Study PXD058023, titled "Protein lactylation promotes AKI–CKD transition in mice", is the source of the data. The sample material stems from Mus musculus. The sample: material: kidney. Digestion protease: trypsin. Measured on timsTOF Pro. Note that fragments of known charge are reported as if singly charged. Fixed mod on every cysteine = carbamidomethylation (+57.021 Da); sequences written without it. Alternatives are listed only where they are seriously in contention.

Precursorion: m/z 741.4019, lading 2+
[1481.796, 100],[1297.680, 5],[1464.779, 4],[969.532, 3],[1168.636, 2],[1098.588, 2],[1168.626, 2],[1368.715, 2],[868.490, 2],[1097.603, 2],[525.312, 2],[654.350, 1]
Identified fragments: {"525.31": "y4", "654.35": "y5 +E", "868.49": "y6 +K[+86.0368]", "969.53": "y7 +T", "1097.60": "y8 +Q", "1168.64": "y9 +A", "1297.68": "y10 +E", "1368.72": "y11 +A", "1481.80": "p"}
Best hit: LAEAQTK[+86.0368]ELHQK 40%
Observed mass: 1480.789 Da